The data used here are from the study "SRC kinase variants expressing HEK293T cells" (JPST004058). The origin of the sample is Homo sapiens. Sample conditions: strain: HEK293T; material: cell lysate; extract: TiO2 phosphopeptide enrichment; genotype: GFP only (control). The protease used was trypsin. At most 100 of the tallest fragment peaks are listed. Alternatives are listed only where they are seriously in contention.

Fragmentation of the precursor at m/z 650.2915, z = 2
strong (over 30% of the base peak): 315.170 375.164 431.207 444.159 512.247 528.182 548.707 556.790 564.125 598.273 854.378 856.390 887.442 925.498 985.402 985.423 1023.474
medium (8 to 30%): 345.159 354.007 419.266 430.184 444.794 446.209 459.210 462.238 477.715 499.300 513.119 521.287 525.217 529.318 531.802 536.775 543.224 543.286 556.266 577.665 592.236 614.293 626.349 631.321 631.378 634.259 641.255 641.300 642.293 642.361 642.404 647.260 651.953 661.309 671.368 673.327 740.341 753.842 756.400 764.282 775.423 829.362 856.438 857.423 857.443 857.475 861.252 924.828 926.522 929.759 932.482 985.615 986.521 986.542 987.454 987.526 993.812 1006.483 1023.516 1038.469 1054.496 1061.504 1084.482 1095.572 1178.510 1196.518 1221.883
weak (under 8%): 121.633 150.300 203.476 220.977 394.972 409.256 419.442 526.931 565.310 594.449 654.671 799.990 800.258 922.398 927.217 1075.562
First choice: SQVMNVIGS(ph)ER
ID confidence: almost certain
Not ruled out: none close
Elemental formula: C49H87N16O21PS | Theoretical neutral mass: 1298.5690 Da | Mass error: -0.4 ppm | Share of listed intensity explained: 29% | Bond coverage: 6 of 10 | Neutral mass: 1298.568 Da | Residues whose order the peaks leave open: S1-Q2, G8-R11
What each peak is: 315.170 b3; 345.159 VMN internal; 446.209 b4; 528.182 y4; 543.224 b5-17; 543.286 y5-98; 598.273 y10-17^2; 641.255 y5; 641.300 b6-18; 642.293 b6-17; 642.361 y6-98; 740.341 y6; 756.400 y7-98; 854.378 y7; 887.442 y8-98; 985.423 y8; 986.521 y9-98; 987.526 y9-98 iso1; 1084.482 y9